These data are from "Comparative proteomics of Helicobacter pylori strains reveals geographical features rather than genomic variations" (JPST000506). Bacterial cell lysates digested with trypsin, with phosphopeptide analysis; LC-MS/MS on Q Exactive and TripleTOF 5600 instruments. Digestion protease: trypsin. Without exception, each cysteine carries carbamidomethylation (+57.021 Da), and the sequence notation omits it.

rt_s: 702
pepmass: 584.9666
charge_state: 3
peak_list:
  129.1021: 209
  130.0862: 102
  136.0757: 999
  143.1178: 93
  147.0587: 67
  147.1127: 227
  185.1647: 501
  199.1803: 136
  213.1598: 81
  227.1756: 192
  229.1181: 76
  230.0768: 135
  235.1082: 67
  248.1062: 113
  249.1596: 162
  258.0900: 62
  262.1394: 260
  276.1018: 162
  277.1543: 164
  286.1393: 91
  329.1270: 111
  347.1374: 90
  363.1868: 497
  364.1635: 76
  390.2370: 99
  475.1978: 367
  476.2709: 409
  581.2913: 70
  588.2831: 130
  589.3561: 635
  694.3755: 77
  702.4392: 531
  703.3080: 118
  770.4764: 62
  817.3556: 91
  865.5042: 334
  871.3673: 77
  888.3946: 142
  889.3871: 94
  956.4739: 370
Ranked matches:
1) [Carbamyl]-MTAQLDNAYILLTDK	very likely
Mods: carbamylation on the N-terminus; Calculated monoisotopic mass: 1751.8764 Da; Precursor mass error: +0.9 ppm; Organism: Helicobacter pylori
Interpreted peaks:
136.08: Y immonium
589.36: y5
702.44: y6
363.19: y3
476.27: y4
475.20: b4
865.50: y7
262.14: y2
147.11: y1
129.10: y1-H2O
227.18: internal-IL
277.15: internal-YI
276.10: b2
249.16: internal-YI-CO
888.39: b8
199.18: internal-IL-CO
230.08: internal-DN
588.28: b5
703.31: b6
248.11: a2
329.13: b3-H2O
130.09: y1-NH3
390.24: internal-YIL
817.36: b7
347.14: b3
871.37: b8-NH3
229.12: internal-LD
235.11: internal-AY
147.06: a1
258.09: b2-H2O